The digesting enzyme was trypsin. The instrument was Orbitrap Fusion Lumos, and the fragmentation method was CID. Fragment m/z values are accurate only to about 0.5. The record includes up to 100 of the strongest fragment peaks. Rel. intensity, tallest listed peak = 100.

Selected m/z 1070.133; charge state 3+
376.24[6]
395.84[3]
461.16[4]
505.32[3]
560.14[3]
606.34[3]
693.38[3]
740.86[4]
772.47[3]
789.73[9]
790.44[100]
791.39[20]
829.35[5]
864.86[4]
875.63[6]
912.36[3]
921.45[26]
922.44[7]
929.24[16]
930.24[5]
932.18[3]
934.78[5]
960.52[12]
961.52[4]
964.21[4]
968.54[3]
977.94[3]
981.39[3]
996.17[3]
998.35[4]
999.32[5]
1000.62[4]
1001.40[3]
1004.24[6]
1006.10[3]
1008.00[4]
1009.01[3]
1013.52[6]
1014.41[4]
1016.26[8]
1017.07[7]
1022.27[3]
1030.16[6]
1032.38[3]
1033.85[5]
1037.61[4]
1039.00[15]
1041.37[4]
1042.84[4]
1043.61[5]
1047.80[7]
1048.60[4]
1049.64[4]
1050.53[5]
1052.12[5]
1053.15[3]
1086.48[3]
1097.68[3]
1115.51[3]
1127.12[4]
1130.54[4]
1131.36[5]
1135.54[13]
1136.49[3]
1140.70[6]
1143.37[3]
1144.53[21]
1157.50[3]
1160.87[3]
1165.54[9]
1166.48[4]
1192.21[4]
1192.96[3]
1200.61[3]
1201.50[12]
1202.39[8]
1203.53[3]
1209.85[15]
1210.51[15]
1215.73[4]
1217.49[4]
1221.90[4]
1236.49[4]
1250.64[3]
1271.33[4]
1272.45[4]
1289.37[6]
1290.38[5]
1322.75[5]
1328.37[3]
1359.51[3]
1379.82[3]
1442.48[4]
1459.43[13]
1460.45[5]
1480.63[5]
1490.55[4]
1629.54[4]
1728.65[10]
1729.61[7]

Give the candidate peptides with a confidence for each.
* (ac)-M(ox)M(ox)NNSNYSDASGLGLVDEADEMPSTEK(tmt) - 0.99

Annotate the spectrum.
y5 790.44 | y6 921.45 | b21^2 1144.53 | y5+i 791.39 | b7 929.24 | b22^2 1209.85 | b13 1459.43 | b21-H2O^2 1135.54 | y16^2 960.52 | b16 1728.65 | y8 1165.54 | b8 1016.26 | b16+i 1729.61 | b11 1289.37 | y1 376.24 | b13+i 1460.45 | b7+i 930.24 | y7 1050.53 | b11+i 1290.38 | b9 1131.36 | y11 1480.63 | y9 1236.49 | y8+i 1166.48 | b11-H2O 1271.33 | b15 1629.54 | y2 505.32 | y4 693.38 | b12-H2O 1328.37 | y3 606.34

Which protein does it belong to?
Filamin-C (Flnc, Q8VHX6), residues 1 to 27.